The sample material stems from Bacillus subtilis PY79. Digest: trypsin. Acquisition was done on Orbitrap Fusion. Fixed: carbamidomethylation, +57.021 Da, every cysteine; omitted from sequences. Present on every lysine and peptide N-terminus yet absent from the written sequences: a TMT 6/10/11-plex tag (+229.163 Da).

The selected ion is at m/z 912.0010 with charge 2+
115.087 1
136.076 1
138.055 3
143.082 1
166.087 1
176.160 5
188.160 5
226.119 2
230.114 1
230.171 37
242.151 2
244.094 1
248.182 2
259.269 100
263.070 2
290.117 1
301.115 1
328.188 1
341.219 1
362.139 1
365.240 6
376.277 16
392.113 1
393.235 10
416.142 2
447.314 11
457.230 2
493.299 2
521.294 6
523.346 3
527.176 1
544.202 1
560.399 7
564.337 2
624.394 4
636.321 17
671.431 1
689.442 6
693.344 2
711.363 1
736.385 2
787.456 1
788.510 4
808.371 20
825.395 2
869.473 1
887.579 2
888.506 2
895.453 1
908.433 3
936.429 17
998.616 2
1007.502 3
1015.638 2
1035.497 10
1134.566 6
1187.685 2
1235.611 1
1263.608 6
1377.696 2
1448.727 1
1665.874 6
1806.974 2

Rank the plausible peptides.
{"YQDGDQVVEIAK": "99%"}

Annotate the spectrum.
136.076 -> Y immonium; 230.171 -> intact tag; 244.094 -> int QD; 301.115 -> int QDG; 328.188 -> int VVE; 365.240 -> a1+; 376.277 -> y1+; 393.235 -> b1+; 416.142 -> int QDGD; 447.314 -> y2+; 493.299 -> a2+; 521.294 -> b2+; 560.399 -> y3+; 636.321 -> b3+; 671.431 -> y4-H2O+; 689.442 -> y4+; 693.344 -> b4+; 788.510 -> y5+; 808.371 -> b5+; 887.579 -> y6+; 908.433 -> a6+; 936.429 -> b6+; 998.616 -> y7-NH3+; 1007.502 -> a7+; 1015.638 -> y7+; 1035.497 -> b7+; 1134.566 -> b8+; 1187.685 -> y9+; 1235.611 -> a9+; 1263.608 -> b9+

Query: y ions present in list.
y1, y2, y3, y4, y5, y6, y7 and y9.

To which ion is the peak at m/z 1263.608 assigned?
m/z 1263.608 is due to b9+, that is, the first 9 residues (YQDGDQVVE), charge 1+.

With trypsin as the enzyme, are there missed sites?
Missed sites: 0.